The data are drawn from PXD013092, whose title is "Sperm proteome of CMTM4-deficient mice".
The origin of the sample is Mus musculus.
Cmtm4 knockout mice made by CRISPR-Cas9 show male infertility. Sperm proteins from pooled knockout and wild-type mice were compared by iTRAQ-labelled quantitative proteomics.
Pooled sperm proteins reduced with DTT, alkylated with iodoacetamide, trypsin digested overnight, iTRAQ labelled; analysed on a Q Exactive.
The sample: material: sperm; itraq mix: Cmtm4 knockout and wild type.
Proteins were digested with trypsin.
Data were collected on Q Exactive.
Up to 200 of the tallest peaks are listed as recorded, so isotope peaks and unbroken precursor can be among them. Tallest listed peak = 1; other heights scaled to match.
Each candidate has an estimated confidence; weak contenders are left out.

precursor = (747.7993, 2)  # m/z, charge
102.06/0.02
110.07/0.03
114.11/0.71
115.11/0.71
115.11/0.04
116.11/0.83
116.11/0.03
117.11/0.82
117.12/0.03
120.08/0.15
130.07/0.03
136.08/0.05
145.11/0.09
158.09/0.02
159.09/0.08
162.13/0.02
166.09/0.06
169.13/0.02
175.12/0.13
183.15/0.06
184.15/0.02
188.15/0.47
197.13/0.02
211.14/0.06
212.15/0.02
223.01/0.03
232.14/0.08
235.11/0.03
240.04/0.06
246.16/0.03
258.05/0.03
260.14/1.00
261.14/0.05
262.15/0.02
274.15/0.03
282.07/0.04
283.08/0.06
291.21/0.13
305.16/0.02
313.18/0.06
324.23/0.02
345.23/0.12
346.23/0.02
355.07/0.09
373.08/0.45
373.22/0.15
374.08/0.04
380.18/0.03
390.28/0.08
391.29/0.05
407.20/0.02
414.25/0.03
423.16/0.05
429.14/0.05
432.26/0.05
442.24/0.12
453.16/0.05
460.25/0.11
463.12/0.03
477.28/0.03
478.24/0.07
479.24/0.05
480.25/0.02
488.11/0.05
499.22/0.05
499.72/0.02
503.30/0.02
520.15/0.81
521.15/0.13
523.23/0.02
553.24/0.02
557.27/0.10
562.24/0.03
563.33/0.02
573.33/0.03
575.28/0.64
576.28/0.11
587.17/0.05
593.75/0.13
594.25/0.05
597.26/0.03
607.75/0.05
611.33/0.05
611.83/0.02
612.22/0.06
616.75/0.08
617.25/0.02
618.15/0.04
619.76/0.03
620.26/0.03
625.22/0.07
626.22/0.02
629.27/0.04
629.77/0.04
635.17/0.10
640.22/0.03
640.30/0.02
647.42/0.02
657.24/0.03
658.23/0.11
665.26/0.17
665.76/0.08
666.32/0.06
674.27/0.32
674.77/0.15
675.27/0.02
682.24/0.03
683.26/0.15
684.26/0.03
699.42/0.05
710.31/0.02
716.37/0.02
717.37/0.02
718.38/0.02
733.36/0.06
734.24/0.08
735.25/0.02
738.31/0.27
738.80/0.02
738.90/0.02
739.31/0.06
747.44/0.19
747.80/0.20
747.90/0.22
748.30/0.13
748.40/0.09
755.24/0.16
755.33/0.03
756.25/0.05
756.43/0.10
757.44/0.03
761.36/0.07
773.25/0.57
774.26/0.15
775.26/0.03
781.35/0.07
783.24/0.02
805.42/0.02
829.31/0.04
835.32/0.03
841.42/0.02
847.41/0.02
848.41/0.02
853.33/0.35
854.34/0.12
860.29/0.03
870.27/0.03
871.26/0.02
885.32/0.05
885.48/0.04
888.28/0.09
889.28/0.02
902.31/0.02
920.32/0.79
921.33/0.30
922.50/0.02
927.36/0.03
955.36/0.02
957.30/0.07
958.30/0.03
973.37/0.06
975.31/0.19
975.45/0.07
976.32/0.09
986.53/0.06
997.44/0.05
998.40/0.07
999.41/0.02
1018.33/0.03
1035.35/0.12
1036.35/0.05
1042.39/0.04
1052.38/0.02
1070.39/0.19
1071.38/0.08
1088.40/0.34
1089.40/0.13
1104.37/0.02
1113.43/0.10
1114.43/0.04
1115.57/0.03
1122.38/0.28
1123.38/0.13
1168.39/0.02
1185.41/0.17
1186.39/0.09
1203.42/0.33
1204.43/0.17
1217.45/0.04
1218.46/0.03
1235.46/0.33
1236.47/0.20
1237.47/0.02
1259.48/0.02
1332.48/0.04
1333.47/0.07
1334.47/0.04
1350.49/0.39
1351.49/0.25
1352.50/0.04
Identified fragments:
166.09 → y1 +F
463.12 → y3 +C[Carbamidomethyl]D[Cation:Na]
520.15 → y4 +G
635.17 → y5 +D
734.24 → y6 +V
920.32 → y7 +W
1035.35 → y8 +D
1122.38 → y9 +S
1235.46 → y10 +L
260.14 → b1 +[iTRAQ4plex]-D
373.22 → b2 +L
460.25 → b3 +S
575.28 → b4 +D
761.36 → b5 +W
975.45 → b7 +VD
902.31 → y7-H2O
1104.37 → y9-H2O
1217.45 → y10-H2O
442.24 → b3-H2O
557.27 → b4-H2O
232.14 → a1
345.23 → a2
432.26 → a3
733.36 → a5
738.80 → precursor-H2O++
747.80 → precursor++
355.07 → internal GC[Carbamidomethyl]D[Cation:Na]
120.08 → imm(F)
159.09 → imm(W)
145.11 → whole tag
114.11 → tag reporter
115.11 → tag reporter
115.11 → tag reporter
116.11 → tag reporter
116.11 → tag reporter
117.11 → tag reporter
117.12 → tag reporter
261.14 → b1 13C
346.23 → a2 13C
521.15 → y4 13C
576.28 → b4 13C
735.25 → y6 13C
748.30 → precursor++ 13C
921.33 → y7 13C
1036.35 → y8 13C
1123.38 → y9 13C
1218.46 → y10-H2O 13C
1236.47 → y10 13C
1237.47 → y10 13C2
Leading candidate: [iTRAQ4plex]-DLSDWVDGC[Carbamidomethyl]DF + a sodium ion in place of a proton (+21.982 Da) (site open) 90%